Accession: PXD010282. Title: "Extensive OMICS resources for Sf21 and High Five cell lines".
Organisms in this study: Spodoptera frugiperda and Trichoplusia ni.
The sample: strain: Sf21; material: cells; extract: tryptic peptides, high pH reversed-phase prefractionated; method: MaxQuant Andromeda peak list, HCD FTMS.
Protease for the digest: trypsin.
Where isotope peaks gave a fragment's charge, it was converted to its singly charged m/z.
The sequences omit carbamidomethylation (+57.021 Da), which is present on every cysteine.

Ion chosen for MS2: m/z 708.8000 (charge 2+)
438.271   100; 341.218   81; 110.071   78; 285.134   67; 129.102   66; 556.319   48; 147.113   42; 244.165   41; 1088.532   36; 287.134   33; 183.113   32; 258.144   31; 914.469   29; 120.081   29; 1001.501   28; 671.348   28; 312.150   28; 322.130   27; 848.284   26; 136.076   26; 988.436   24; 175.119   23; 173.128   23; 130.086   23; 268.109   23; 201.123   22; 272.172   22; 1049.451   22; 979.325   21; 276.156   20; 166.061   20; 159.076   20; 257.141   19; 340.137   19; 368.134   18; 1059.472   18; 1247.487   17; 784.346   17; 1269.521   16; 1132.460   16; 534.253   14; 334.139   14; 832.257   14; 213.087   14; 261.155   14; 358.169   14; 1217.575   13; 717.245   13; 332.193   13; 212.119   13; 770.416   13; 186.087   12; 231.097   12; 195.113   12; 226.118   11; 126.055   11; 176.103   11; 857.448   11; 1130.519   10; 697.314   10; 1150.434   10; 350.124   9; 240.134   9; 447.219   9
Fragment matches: 147.113 = y1 +K; 244.165 = y2 +P; 341.218 = y3 +P; 438.271 = y4 +P; 1132.460 = y10; 1269.521 = y11 +H; 285.134 = b2 +FH; 717.245 = b6; 848.284 = b7 +M; 979.325 = b8 +M; 129.102 = y1-H2O; 130.086 = y1-NH3; 350.124 = b6-H2O++; 257.141 = a2; 110.071 = immonium H; 120.081 = immonium F
Suggested sequence: FHDDSDMMPPPK (prob. 99%)
Theoretical neutral mass: 1415.5850 Da
Precursor error: +0.3 ppm
Share of listed intensity explained: 41%
Bond coverage: 8 of 11
Residues whose order the peaks leave open: D3-D6